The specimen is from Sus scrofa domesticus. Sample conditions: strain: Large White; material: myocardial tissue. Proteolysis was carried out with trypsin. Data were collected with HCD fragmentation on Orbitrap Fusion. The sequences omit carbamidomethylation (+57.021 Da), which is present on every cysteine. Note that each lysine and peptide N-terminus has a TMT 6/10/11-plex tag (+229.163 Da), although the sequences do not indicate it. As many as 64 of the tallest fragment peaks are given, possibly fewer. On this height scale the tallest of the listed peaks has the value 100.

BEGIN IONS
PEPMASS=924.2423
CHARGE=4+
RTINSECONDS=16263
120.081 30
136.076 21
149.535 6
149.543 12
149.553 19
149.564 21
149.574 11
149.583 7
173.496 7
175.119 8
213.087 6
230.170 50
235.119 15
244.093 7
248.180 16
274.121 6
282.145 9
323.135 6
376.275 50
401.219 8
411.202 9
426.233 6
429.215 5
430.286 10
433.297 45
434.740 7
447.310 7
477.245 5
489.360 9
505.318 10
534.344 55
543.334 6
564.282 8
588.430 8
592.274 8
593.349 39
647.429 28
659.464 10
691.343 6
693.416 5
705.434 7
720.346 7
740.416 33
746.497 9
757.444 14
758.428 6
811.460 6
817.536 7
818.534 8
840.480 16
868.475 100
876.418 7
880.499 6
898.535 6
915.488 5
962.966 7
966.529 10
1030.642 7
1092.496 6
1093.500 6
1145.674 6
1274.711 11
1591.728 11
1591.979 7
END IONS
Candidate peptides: {"SIYFQPPSFYVSAQDLPHIEN[+0.9840]GGVAVLTGK": "very likely"}
Mods: deamidation on N21
Matched intensity: 65%
Bonds covered: 14 of 29
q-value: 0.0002
Source protein: Apoptosis-inducing factor 1, mitochondrial (AIFM1, A0A0B8RTX7)
Protein's organism: Sus scrofa
Observed mass: 3692.940 Da
Order not shown by the fragments: S1-I2, P6-L16, P17-I19, G22-V24
Fragment ions:
ion	m/z
F immonium	120.081
Y immonium	136.076
cleaved tag	230.170
internal PH	235.119
internal QD	244.093
internal PPS	282.145
y1+	376.275
internal PPSF	429.215
b2+	430.286
y2+	433.297
internal PHIE	477.245
y3+	534.344
internal PPSFY	592.274
b3+	593.349
y4+	647.429
internal PPSFYV	691.343
b4+	740.416
y5+	746.497
y14++	811.460
y6+	817.536
y6+ 13C	818.534
a5+	840.480
b5+	868.475
y9+	1030.642
y10+	1145.674
y11+	1274.711